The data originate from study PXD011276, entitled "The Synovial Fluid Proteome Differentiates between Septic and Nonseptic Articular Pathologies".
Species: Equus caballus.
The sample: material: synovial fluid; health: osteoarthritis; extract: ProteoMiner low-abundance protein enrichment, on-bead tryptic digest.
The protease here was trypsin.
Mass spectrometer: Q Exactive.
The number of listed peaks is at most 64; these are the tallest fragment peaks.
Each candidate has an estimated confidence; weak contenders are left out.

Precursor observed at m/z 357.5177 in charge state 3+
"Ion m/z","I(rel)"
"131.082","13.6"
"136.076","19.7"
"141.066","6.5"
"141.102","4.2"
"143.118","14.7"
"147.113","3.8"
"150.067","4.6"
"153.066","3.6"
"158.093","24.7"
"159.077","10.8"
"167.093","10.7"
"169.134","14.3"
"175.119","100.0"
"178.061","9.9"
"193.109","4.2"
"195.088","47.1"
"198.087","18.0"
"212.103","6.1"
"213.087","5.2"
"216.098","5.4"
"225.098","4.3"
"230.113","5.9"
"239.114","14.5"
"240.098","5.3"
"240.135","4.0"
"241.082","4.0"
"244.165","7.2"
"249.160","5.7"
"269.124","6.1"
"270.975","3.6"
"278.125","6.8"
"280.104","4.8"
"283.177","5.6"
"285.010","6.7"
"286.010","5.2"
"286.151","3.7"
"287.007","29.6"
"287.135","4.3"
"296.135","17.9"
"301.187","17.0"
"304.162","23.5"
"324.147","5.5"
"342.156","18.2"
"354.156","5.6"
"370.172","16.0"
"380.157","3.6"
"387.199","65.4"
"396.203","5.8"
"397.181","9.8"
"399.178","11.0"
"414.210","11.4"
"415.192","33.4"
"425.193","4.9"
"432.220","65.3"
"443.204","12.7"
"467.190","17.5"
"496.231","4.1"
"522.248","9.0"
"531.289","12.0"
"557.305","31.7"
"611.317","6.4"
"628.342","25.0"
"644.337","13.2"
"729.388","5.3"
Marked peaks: 175.12 y1 +R; 304.16 y2 +E; 432.22 y3 +Q; 531.29 y4 +V; 628.34 y5 +P; 729.39 y6 +T; 342.16 b3 +FGH; 443.20 b4 +T; 158.09 y1-NH3; 286.15 y2-H2O; 287.14 y2-NH3; 414.21 y3-H2O; 415.19 y3-NH3; 611.32 y5-NH3; 324.15 b3-H2O; 425.19 b4-H2O; 522.25 b5-H2O; 167.09 int(GH-CO); 195.09 int(GH); 239.11 int(HT); 278.13 int(GHT-H2O); 296.14 int(GHT)
Proposed sequence: FGHTPVQER
Probability: 0.99
Modifications: none
Chemical formula: C47H71N15O14
Share of listed intensity explained: 51%
Bonds covered: 6 of 8
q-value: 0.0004
Neutral mass: 1069.531 Da
Order taken from the database: F1-H3
Probable second peptide in the scan: ASGIPDR [z=2] - 159.08 b2; 216.10 b3; 387.20 y3; 557.31 y5; 644.34 y6